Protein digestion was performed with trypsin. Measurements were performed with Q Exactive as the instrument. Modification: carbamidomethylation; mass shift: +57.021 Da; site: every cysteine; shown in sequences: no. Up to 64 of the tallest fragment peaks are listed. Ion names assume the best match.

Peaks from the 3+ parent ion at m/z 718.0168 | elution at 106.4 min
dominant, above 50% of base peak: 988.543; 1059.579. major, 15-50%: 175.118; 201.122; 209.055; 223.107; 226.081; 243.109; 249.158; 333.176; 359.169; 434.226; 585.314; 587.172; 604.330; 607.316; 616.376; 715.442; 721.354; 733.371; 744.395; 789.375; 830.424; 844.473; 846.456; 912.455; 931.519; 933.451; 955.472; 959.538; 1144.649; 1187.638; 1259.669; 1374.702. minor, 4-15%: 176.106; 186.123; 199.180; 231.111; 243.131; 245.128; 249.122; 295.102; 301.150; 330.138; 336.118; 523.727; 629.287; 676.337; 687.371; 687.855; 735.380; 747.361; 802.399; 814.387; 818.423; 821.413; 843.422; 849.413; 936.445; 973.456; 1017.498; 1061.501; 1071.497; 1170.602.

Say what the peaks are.
m/z 226.081: b(2)-NH3
m/z 243.109: b(2)
m/z 301.150: internal-DGK
m/z 330.138: b(3)
m/z 333.176: y(3)
m/z 336.118: internal-YGD
m/z 434.226: y(4)
m/z 604.330: y(6)
m/z 687.855: y(13)^2
m/z 733.371: y(7)
m/z 744.395: y(14)^2
m/z 821.413: y(16)-H2O^2
m/z 830.424: y(16)^2
m/z 846.456: y(8)
m/z 955.472: y(18)^2
m/z 959.538: y(9)
m/z 1144.649: y(11)
m/z 1259.669: y(12)
m/z 1374.702: y(13)

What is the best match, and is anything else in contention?
NQSYGDLDDGKLIEGLTGEK
ID confidence: 0.99
Could also be: none in contention